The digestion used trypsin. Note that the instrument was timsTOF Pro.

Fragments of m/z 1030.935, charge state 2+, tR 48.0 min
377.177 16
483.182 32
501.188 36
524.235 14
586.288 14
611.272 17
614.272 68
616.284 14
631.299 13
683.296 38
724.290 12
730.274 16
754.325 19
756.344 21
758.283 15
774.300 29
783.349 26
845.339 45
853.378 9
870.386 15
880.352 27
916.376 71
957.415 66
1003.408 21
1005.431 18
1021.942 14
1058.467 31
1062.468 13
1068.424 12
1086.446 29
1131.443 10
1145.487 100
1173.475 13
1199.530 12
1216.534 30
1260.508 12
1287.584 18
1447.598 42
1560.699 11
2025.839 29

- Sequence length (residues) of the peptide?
  Residues: 20.

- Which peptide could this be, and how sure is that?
  (-17.03)-QSTSNIC(+57.02)AASTSSTASFDSR
Est. probability: 99%

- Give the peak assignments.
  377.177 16 y3
483.182 32 b5-H2O
501.188 36 b5
524.235 14 y4
586.288 14 ?
611.272 17 y5
614.272 68 b6
616.284 14 ?
631.299 13 ?
683.296 38 ?
724.290 12 ?
730.274 16 ?
754.325 19 ?
756.344 21 ?
758.283 15 ?
774.300 29 b7
783.349 26 y7
845.339 45 b8
853.378 9 ?
870.386 15 y8
880.352 27 ?
916.376 71 b9
957.415 66 y9
1003.408 21 b10
1005.431 18 ?
1021.942 14 prec-H2O^2
1058.467 31 y10
1062.468 13 ?
1068.424 12 ?
1086.446 29 b11-H2O
1131.443 10 ?
1145.487 100 y11
1173.475 13 b12-H2O
1199.530 12 ?
1216.534 30 y12
1260.508 12 b13-H2O
1287.584 18 y13
1447.598 42 y14
1560.699 11 y15
2025.839 29 ?